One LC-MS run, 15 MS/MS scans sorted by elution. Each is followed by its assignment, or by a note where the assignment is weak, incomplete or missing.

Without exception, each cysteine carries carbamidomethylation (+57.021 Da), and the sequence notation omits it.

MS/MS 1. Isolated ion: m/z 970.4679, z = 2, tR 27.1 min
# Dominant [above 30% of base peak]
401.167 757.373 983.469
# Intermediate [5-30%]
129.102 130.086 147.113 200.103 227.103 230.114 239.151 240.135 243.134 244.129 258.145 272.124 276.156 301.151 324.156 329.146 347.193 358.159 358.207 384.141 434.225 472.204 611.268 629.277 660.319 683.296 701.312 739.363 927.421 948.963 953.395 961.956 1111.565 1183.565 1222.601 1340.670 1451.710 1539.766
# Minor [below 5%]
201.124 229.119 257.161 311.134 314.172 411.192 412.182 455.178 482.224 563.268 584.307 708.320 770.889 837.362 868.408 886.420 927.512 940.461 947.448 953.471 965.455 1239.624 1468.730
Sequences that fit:
1. [Carbamyl]-DIEAQTQKPEPPESAEK: very high
PTMs: carbamylation on the N-terminus | Bond coverage: 15 of 16 | Observed mass: 1938.921 Da
Assignments: y1-H2O 129.102; y1-NH3 130.086; y1 147.113; int. AQ 200.103; int. PE 227.103; int. QT 230.114; int. IE 243.134; a2 244.129; int. QK 257.161; y2-H2O 258.145; b2 272.124; y2 276.156; int. AQT 301.151; int. EAQ-H2O 311.134; int. IEA 314.172; int. PEP 324.156; int. EAQ 329.146; y3 347.193; int. TQK 358.207; b3 401.167; y4 434.225; b4 472.204; int. PPESA 482.224; y5 563.268; int. PPESAE 611.268; y6 660.319; b6-H2O 683.296; b6 701.312; y7-H2O 739.363; y7 757.373; y8-H2O 868.408; y8 886.420; parent-NH3^2 961.956; y9-H2O 965.455; y9 983.469; y10 1111.565; b10 1183.565; y11-NH3 1222.601; y11 1239.624; y12 1340.670; y13-NH3 1451.710; y13 1468.730; y14 1539.766

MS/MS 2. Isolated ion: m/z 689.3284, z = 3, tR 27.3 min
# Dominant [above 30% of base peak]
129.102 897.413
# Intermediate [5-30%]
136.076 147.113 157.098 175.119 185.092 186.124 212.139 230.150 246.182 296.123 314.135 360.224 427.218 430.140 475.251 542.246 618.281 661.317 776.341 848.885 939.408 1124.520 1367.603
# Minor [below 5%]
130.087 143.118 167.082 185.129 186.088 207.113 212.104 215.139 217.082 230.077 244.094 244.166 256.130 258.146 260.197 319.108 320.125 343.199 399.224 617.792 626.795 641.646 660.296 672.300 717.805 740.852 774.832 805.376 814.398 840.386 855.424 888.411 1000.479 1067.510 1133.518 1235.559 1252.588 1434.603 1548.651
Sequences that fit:
1. [Carbamyl]-TKPSELDQGKYDADDNVK: very high
PTMs: carbamylation on the N-terminus | Bond coverage: 15 of 17 | Observed mass: 2064.963 Da
Assignments: y1-H2O 129.102; y1-NH3 130.087; Imm-Y 136.076; y1 147.113; y2 246.182; b2-NH3 256.130; int. PSE-H2O 296.123; int. PSE 314.135; y3-NH3 343.199; y3 360.224; int. PSEL 427.218; y4 475.251; int. PSELD 542.246; y11-H2O^2 617.792; y11-NH3^2 618.281; y11^2 626.795; y6 661.317; y13^2 740.852; y7 776.341; y14^2 805.376; b7 814.398; y15-NH3^2 840.386; y15^2 848.885; y16-H2O^2 888.411; y16^2 897.413; y8 939.408; y9 1067.510; y10 1124.520; y11-NH3 1235.559; y11 1252.588; y12 1367.603

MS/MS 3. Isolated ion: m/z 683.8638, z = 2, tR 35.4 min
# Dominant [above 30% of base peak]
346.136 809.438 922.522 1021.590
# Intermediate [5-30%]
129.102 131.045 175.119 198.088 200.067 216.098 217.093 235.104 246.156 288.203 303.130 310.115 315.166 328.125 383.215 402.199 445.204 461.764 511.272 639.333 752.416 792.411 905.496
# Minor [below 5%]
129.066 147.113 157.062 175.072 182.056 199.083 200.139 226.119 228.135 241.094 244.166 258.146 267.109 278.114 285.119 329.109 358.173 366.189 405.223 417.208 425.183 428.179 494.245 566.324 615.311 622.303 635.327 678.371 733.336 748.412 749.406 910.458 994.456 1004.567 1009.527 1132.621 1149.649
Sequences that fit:
1. [Carbamyl]-SSQVLGLQQHAR: very high
PTMs: carbamylation on the N-terminus | Bond coverage: 11 of 11 | Observed mass: 1365.713 Da
Assignments: b1 131.045; y1 175.119; int. SQ-H2O 198.088; b2-H2O 200.067; int. QV-CO 200.139; int. SQ 216.098; int. QV 228.135; y2 246.156; int. SQV 315.166; b3-H2O 328.125; b3-NH3 329.109; b3 346.136; y3-NH3 366.189; y3 383.215; y7^2 405.223; a4 417.208; b4-NH3 428.179; b4 445.204; y8^2 461.764; y4-NH3 494.245; y4 511.272; b6 615.311; y5-NH3 622.303; y5 639.333; y6 752.416; y7-NH3 792.411; y7 809.438; y8-NH3 905.496; y8 922.522; y9-NH3 1004.567; y9 1021.590; y10-NH3 1132.621; y10 1149.649

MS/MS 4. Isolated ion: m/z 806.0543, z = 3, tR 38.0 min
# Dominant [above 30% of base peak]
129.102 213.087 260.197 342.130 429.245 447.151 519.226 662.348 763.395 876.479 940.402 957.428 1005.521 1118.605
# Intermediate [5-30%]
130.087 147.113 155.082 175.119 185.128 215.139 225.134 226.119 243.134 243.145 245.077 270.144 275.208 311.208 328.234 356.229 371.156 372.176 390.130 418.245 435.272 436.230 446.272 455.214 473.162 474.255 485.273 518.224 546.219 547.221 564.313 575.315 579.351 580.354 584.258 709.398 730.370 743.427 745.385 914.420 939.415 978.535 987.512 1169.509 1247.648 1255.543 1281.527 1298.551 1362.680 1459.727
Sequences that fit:
1. [Carbamyl]-KAIEDEGGNPDEIEITSEGNKK: very high
PTMs: carbamylation on the N-terminus | Bond coverage: 15 of 21 | Observed mass: 2415.141 Da
Assignments: y1-H2O 129.102; y1-NH3 130.087; y1 147.113; int. AI 185.128; int. PD 213.087; int. IT 215.139; b2-H2O 225.134; b2-NH3 226.119; int. IE 243.134; b2 243.145; int. ED 245.077; y2 275.208; a3 328.234; int. PDE 342.130; b3 356.229; int. EIE 372.176; y4-NH3 429.245; y4 446.272; int. PDEI 455.214; b4 485.273; b10-NH3^2 519.226; y5 575.315; int. PDEIE 584.258; y6 662.348; y13^2 730.370; y7-H2O 745.385; y7 763.395; y8 876.479; b9-H2O 939.415; b9-NH3 940.402; b9 957.428; y9-H2O 987.512; y9 1005.521; y10 1118.605; b11 1169.509; y11 1247.648; b12-NH3 1281.527; b12 1298.551; y12 1362.680; y13 1459.727

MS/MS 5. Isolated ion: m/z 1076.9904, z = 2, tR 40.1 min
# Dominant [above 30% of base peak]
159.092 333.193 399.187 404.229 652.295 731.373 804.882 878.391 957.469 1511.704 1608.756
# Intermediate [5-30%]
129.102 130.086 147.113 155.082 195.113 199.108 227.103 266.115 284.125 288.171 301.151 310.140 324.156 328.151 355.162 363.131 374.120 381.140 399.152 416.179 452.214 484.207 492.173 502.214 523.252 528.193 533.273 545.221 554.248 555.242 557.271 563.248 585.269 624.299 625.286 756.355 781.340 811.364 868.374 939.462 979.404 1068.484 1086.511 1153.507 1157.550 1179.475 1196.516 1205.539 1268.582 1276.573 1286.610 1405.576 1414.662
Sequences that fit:
1. [Carbamyl]-KEDEPPEQAEPEPTEAWK: very high
PTMs: carbamylation on the N-terminus | Bond coverage: 14 of 17 | Observed mass: 2151.966 Da
Assignments: y1-H2O 129.102; y1-NH3 130.086; y1 147.113; Imm-W 159.092; int. PP 195.113; int. PT 199.108; int. EP 227.103; b2-NH3 284.125; b2 301.151; int. EPT-H2O 310.140; int. EPP 324.156; int. EPT 328.151; y2 333.193; int. PEQ 355.162; int. EDE 374.120; b3-NH3 399.152; int. PTEA 399.187; y3 404.229; b3 416.179; int. PPEQ 452.214; int. PPEQA 523.252; b4-NH3 528.193; y4 533.273; b4 545.221; int. PEPTE 554.248; int. PEQAE 555.242; int. PTEAW 585.269; int. PEPTEA 625.286; int. PPEQAE 652.295; y6 731.373; y13^2 756.355; y14^2 804.882; b7 868.374; y8-H2O 939.462; y8 957.469; b8-NH3 979.404; parent-NH3^2 1068.484; y9 1086.511; y10 1157.550; b10-NH3 1179.475; b10 1196.516; y11-NH3 1268.582; b12-NH3 1405.576; y12 1414.662; y13 1511.704; y14 1608.756

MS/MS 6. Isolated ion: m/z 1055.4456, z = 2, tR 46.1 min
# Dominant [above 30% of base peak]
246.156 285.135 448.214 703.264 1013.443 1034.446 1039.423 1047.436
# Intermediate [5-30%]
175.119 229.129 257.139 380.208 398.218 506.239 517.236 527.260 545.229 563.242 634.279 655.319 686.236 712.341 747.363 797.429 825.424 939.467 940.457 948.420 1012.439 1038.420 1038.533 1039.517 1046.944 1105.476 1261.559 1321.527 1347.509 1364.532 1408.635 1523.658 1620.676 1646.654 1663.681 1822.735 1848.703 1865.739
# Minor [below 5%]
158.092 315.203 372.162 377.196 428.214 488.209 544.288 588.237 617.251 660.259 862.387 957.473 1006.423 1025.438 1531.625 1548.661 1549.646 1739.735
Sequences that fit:
1. [Acetyl]-GDRSEDFGVNEDLADSDAR: high
PTMs: acetylation on the N-terminus | Bond coverage: 13 of 18 | Observed mass: 2108.877 Da
Assignments: y1-NH3 158.092; y1 175.119; y2-NH3 229.129; y2 246.156; y4 448.214; int. DRSE 488.209; y5-H2O 545.229; y5 563.242; y6-NH3 617.251; y6 634.279; y7 747.363; y8 862.387; y17^2 948.420; parent-NH3^2 1046.944; y10 1105.476; y12 1261.559; y13 1408.635; y14 1523.658; y16 1739.735

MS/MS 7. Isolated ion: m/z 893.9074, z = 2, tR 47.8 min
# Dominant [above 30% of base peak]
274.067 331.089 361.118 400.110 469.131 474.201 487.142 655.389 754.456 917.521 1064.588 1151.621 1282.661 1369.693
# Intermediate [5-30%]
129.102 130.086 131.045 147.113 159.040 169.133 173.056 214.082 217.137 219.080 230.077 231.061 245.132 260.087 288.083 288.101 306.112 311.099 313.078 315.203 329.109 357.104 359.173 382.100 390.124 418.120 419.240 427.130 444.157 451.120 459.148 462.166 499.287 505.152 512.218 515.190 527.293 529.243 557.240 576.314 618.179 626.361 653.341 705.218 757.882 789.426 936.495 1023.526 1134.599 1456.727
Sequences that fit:
1. [Carbamyl]-DDGSSMSFYVRPSPAK: very high
PTMs: carbamylation on the N-terminus | Bond coverage: 13 of 15 | Observed mass: 1785.800 Da
Assignments: y1-H2O 129.102; y1-NH3 130.086; a1 131.045; y1 147.113; b1 159.040; int. DG 173.056; int. SM 219.080; int. DGS 260.087; b2 274.067; int. SSM-H2O 288.101; int. SSM 306.112; b3-H2O 313.078; y3 315.203; b3 331.089; a4 390.124; b4-H2O 400.110; b4 418.120; int. YVR 419.240; b5-H2O 487.142; y5 499.287; b5 505.152; y10^2 576.314; b6-H2O 618.179; y6 655.389; b7-H2O 705.218; y7 754.456; y8 917.521; y9 1064.588; y10-NH3 1134.599; y10 1151.621; y11 1282.661; y12 1369.693; y13 1456.727

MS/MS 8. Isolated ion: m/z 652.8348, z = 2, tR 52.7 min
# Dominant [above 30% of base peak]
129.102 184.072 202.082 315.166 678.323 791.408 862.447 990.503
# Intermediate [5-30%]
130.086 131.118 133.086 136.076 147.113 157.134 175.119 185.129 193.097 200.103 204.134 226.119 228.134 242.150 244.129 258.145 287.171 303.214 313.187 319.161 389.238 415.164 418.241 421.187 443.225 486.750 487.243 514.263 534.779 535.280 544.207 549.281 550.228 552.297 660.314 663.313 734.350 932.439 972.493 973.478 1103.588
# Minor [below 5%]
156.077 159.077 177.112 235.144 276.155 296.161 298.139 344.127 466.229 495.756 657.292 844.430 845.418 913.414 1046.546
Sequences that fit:
1. [Carbamyl]-SALQALEMDRK: very high
PTMs: carbamylation on the N-terminus | Bond coverage: 9 of 10 | Observed mass: 1303.655 Da
Assignments: y1-H2O 129.102; y1-NH3 130.086; y1 147.113; int. AL-CO 157.134; b2-H2O 184.072; int. AL 185.129; int. QA 200.103; b2 202.082; int. LQ 242.150; a3 287.171; y2 303.214; int. ALQ 313.187; b3 315.166; y3 418.241; b4 443.225; y8-H2O^2 486.750; y8-NH3^2 487.243; y8^2 495.756; b5 514.263; y4 549.281; y9^2 552.297; y5-H2O 660.314; y5 678.323; y6 791.408; y7-H2O 844.430; y7-NH3 845.418; y7 862.447; y8-H2O 972.493; y8-NH3 973.478; y8 990.503; y9 1103.588

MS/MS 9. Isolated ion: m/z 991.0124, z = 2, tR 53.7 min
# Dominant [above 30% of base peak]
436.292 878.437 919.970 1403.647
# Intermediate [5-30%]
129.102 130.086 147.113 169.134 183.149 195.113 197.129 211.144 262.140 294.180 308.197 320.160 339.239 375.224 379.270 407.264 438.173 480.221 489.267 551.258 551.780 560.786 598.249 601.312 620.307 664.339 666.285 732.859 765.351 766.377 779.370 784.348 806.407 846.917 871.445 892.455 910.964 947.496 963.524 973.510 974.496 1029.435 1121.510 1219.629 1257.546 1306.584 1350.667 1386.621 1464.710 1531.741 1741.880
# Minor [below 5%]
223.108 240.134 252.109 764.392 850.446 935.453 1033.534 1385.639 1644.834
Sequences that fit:
1. [Carbamyl]-VPPIKPNAGEESVMNLDK: high
PTMs: carbamylation on the N-terminus | Bond coverage: 14 of 17 | Observed mass: 1980.010 Da
Assignments: y1-H2O 129.102; y1-NH3 130.086; y1 147.113; int. PI-CO 183.149; int. PP 195.113; int. PI 211.144; b2 240.134; y2 262.140; int. PPI 308.197; int. PIK 339.239; y3 375.224; int. PPIK 436.292; y4 489.267; int. PNAGEE 598.249; y5 620.307; y14^2 766.377; y7 806.407; y16^2 871.445; y17-H2O^2 910.964; y17^2 919.970; y8 935.453; y10 1121.510; y12 1306.584; y13-H2O 1385.639; y13-NH3 1386.621; y13 1403.647; y14 1531.741; y15 1644.834; y16 1741.880

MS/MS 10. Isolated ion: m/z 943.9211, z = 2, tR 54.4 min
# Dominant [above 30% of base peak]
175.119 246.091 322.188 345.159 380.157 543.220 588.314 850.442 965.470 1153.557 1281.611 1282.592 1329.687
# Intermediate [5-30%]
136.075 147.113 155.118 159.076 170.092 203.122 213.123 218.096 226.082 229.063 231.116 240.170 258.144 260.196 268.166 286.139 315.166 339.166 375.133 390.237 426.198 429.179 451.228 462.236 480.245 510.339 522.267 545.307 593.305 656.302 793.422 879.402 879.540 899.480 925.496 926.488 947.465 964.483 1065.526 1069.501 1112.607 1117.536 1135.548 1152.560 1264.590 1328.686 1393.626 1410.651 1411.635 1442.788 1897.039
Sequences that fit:
1. VMNMEESTN[Deamidated]GSLAAEFR: moderate
2. VMNMEESTNGSLAAEFR selected as M+1: very low
Observed mass: 1885.828 Da
Assignments for the leading candidate: y1 175.119; a2 203.122; int. MN-CO 218.096; b2 231.116; int. MN 246.091; int. GSL 258.144; y2 322.188; b3 345.159; int. NME 375.133; y3 451.228; y4 522.267; y5 593.305; y7 793.422; y8 850.442; y9-H2O 947.465; y9 965.470; y11-H2O 1135.548; y11 1153.557; y12-H2O 1264.590; y12 1282.592; y13-H2O 1393.626; y13 1411.635

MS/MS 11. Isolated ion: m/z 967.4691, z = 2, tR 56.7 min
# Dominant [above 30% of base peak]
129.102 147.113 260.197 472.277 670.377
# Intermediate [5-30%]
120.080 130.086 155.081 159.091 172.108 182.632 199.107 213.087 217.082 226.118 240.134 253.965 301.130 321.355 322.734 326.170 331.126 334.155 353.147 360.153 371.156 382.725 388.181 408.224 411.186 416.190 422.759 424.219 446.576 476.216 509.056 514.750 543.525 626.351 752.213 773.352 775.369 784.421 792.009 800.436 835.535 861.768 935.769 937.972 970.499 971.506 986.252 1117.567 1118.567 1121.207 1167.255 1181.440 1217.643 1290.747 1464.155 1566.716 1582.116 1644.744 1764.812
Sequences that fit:
1. [Carbamyl]-KTDNSEVFWNPTPDIK: very high
PTMs: carbamylation on the N-terminus | Bond coverage: 9 of 15 | Observed mass: 1932.924 Da
Assignments: Imm-F 120.080; y1-H2O 129.102; y1-NH3 130.086; y1 147.113; Imm-W 159.091; b1 172.108; int. PT 199.107; int. PD 213.087; int. TD 217.082; y2 260.197; int. WN 301.130; int. PDI 326.170; int. TDN 331.126; int. FW 334.155; b3-NH3 371.156; b3 388.181; int. PTPD 411.186; y4 472.277; y6 670.377; y7 784.421; y8 970.499; y9 1117.567; y14-NH3 1644.744

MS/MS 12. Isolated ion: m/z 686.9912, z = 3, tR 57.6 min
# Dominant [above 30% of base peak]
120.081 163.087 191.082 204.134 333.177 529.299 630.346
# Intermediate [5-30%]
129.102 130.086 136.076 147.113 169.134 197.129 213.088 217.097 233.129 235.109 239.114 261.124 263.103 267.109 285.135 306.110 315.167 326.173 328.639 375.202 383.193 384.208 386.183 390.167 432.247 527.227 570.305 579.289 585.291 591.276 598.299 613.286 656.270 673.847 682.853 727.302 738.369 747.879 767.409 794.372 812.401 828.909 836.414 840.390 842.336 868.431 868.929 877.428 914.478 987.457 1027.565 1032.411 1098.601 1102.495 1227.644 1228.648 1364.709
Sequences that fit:
1. [Carbamyl]-FDPYEHEALFHTPVEGK: very high
PTMs: carbamylation on the N-terminus | Bond coverage: 15 of 16 | Observed mass: 2057.952 Da
Assignments: Imm-F 120.081; y1-H2O 129.102; y1-NH3 130.086; Imm-Y 136.076; y1 147.113; a1 163.087; int. PV-CO 169.134; b1 191.082; int. PV 197.129; y2 204.134; int. DP 213.088; int. PY-CO 233.129; int. HT 239.114; int. PY 261.124; int. EH 267.109; int. FH 285.135; b2 306.110; y3-H2O 315.167; int. PVE 326.173; y3 333.177; y7-H2O^2 375.202; int. PVEG 383.193; y7^2 384.208; int. FHT 386.183; int. PYE 390.167; y4 432.247; int. PYEH 527.227; y5 529.299; y15^3 585.291; y6 630.346; int. PYEHE 656.270; y12-H2O^2 673.847; y12^2 682.853; y13-H2O^2 738.369; y7 767.409; y14^2 828.909; y15-H2O^2 868.431; y15-NH3^2 868.929; y15^2 877.428; y8 914.478; y9 1027.565; b8 1032.411; y10 1098.601; y11 1227.644; y11+i 1228.648; y12 1364.709

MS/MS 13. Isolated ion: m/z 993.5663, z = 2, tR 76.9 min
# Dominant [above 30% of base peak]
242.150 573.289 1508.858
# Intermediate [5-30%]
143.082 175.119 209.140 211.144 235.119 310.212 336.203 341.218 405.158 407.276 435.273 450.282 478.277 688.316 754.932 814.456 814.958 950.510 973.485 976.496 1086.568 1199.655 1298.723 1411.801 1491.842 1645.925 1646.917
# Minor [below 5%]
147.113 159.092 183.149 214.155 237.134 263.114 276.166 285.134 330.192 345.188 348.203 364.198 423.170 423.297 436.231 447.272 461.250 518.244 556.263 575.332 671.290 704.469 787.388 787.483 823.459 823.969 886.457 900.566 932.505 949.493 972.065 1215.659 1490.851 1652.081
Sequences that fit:
1. [Carbamyl]-VVVHPLVLLSVVDHFNR: very high
PTMs: carbamylation on the N-terminus | Bond coverage: 15 of 16 | Observed mass: 1985.118 Da
Assignments: b1 143.082; y1 175.119; int. PL-CO 183.149; int. VH-CO 209.140; int. PL 211.144; a2 214.155; int. HP 235.119; int. VH 237.134; b2 242.150; int. HF 285.134; int. PLV 310.212; int. VVH 336.203; b3 341.218; int. HPL 348.203; int. PLVL 423.297; y3 436.231; int. VHPL 447.272; a4 450.282; b4 478.277; y4-NH3 556.263; y4 573.289; b5 575.332; y5-NH3 671.290; y5 688.316; y13^2 754.932; y6 787.388; b7 787.483; y14-H2O^2 814.456; y14-H2O^2+i 814.958; y14^2 823.459; y7 886.457; b8 900.566; y8 973.485; y9 1086.568; y10 1199.655; y11 1298.723; y12 1411.801; y13-H2O 1490.851; y13-NH3 1491.842; y13 1508.858; y14 1645.925; y14+i 1646.917

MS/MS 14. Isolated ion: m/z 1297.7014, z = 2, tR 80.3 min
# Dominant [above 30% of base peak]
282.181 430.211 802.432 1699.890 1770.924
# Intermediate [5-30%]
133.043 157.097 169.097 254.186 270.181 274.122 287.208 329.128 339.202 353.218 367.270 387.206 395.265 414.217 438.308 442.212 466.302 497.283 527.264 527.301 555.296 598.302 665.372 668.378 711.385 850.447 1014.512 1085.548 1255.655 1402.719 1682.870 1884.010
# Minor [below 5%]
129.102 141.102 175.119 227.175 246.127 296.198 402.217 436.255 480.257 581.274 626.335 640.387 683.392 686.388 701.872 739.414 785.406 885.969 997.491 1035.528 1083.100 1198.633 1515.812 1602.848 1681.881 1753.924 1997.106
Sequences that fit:
1. [Carbamyl]-LLCPAILAPSLFGLAPDHPAPGPAR: very high
PTMs: carbamylation on the N-terminus | Bond coverage: 19 of 24 | Observed mass: 2593.388 Da
Assignments: a1 129.102; Imm-C(cam) 133.043; int. PA-CO 141.102; b1 157.097; int. PA 169.097; y1 175.119; int. IL 227.175; int. LC-CO 246.127; b2 270.181; int. LC 274.122; int. PAI 282.181; int. CPA 329.128; int. GLAP 339.202; int. PAIL 395.265; a3 402.217; b3 430.211; int. LCPA 442.212; int. PAILA 466.302; y5-NH3 480.257; y5 497.283; b4 527.264; b5 598.302; y7 665.372; a6 683.392; y14^2 701.872; b6 711.385; y8-NH3 785.406; y8 802.432; y17^2 850.447; y18^2 885.969; y10-NH3 997.491; y10 1014.512; y22^2 1083.100; y11 1085.548; y12 1198.633; y13 1255.655; y14 1402.719; y15 1515.812; y16 1602.848; y17-H2O 1681.881; y17-NH3 1682.870; y17 1699.890; y18 1770.924; y19 1884.010; y20 1997.106

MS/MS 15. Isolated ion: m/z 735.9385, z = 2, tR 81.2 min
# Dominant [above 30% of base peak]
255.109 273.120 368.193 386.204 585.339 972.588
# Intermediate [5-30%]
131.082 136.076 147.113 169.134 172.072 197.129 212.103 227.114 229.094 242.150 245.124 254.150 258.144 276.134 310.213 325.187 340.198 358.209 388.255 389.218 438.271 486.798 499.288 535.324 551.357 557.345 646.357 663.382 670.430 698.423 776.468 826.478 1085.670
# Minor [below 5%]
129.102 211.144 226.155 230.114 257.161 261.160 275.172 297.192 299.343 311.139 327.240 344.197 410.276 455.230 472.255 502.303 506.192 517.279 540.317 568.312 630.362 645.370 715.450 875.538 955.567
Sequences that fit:
1. [Carbamyl]-AGTLLPVIQFLQK: very high
PTMs: carbamylation on the N-terminus | Bond coverage: 11 of 12 | Observed mass: 1469.862 Da
Assignments: y1-H2O 129.102; y1 147.113; int. PV-CO 169.134; b2 172.072; int. PV 197.129; int. LP 211.144; int. IQ 242.150; a3 245.124; b3-H2O 255.109; y2-H2O 257.161; y2-NH3 258.144; int. FL 261.160; b3 273.120; y2 275.172; int. QF 276.134; int. LPV 310.213; a4 358.209; b4-H2O 368.193; b4 386.204; y3 388.255; int. IQF 389.218; y7^2 438.271; y8^2 486.798; b5 499.288; int. IQFL 502.303; int. QFLQ 517.279; y4 535.324; int. PVIQF 585.339; y5-NH3 646.357; y5 663.382; int. PVIQFL 698.423; y6 776.468; y7 875.538; y8-NH3 955.567; y8 972.588; y9 1085.670

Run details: The origin of the sample is Homo sapiens. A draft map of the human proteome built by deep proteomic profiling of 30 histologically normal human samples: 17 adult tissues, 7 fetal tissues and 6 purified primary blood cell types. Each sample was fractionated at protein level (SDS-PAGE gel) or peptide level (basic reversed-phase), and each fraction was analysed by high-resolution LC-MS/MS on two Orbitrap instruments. The sample: clinical group: histologically normal; time: adult; material: CD4+ T cells; extract: basic reversed-phase peptide fractionation; method: basic reversed-phase fractionation, LTQ Orbitrap Elite; fraction: 04. For digestion, trypsin was used. Fragmented by HCD.